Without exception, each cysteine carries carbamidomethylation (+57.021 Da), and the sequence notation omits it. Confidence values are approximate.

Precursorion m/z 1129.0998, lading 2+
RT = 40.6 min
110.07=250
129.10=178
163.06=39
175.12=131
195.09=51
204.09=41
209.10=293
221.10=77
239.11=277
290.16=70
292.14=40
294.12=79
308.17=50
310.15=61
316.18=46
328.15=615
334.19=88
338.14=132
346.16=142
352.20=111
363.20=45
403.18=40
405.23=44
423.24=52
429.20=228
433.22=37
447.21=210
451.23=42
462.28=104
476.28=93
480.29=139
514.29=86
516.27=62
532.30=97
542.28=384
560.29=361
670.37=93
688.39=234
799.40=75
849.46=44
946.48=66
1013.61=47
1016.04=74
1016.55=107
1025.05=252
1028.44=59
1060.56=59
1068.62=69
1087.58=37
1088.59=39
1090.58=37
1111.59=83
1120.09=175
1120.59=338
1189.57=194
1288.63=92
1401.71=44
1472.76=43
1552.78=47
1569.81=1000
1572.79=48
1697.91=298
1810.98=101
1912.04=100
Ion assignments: 175.12 -> y1 +R | 363.20 -> y3 +ST | 476.28 -> y4 +L | 799.40 -> y7 +GHE | 946.48 -> y8 +F | 1189.57 -> y10 +GW | 1288.63 -> y11 +V | 1401.71 -> y12 +L | 1472.76 -> y13 +A | 1569.81 -> y14 +P | 1697.91 -> y15 +K | 849.46 -> y15^2 | 1810.98 -> y16 +I | 1912.04 -> y17 +T | 1025.05 -> y18^2 +H | 1060.56 -> y19^2 +A | 209.10 -> b2 +HA | 346.16 -> b3 +H | 447.21 -> b4 +T | 560.29 -> b5 +I | 688.39 -> b6 +K | 1068.62 -> b10 | 1552.78 -> y14-NH3 | 1016.04 -> y18-H2O^2 | 1016.55 -> y18-NH3^2 | 328.15 -> b3-H2O | 429.20 -> b4-H2O | 542.28 -> b5-H2O | 670.37 -> b6-H2O | 532.30 -> a5 | 1120.09 -> prec-H2O^2 | 1120.59 -> prec-NH3^2 | 195.09 -> int GH | 221.10 -> int HT-H2O | 239.11 -> int HT | 334.19 -> int HTI-H2O | 352.20 -> int HTI | 423.24 -> int AHTI | 480.29 -> int HTIK | 110.07 -> H immonium
First choice: HAHTIKPALVGWFGHELSTR [0.99]
Precursor error: -2.9 ppm
Backbone bonds with an ion: 15 of 19
Species: Homo sapiens
Observed mass: 2256.185 Da
Residues whose order the peaks leave open: G11-W12, G14-E16, S18-T19

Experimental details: Source organism: Homo sapiens. Fragmentation was carried out by HCD.